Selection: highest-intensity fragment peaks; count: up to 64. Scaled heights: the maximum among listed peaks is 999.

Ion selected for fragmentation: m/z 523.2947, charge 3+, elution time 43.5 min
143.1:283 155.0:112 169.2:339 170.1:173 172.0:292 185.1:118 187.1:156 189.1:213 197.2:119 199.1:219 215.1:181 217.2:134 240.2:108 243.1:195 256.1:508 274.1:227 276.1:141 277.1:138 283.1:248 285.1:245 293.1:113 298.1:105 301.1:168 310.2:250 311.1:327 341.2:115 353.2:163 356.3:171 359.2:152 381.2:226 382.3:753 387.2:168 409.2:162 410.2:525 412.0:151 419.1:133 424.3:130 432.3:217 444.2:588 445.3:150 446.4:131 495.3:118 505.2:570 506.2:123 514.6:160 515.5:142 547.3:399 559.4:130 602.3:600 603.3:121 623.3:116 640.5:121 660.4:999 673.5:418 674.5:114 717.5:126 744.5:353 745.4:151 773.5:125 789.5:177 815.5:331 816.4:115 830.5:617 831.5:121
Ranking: {"GNLLELLAAASAPAEK": 0.99}
PTMs: none | Elemental formula: C69H118N18O23 | Calculated monoisotopic mass: 1566.8617 Da | Error: +0.3 ppm | Bond coverage: 9 of 15 | Taxon: Mus musculus | Measured neutral mass: 1566.862 Da | Order not fixed by the main ion series: G1-N2, L4-L6, S11-A12, P13-A14, E15-K16
Ion assignments: 276.1 y2, 444.2 y4, 602.3 y6, 673.5 y7, 744.5 y8, 815.5 y9, 172.0 b2, 285.1 b3, 640.5 b6, 623.3 b6-17, 445.3 y4 iso1, 603.3 y6 iso1, 674.5 y7 iso1, 745.4 y8 iso1, 816.4 y9 iso1

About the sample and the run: The sample comes from Mus musculus. Sample details: strain: C57BL/6J; material: sciatic nerve myelin fraction (pooled nerves); extract: myelin isolated by sucrose gradient ultracentrifugation. The protease used was trypsin. Measured on Orbitrap Fusion Lumos (HCD). Low-resolution MS/MS; allow 0.5 m/z on fragment masses.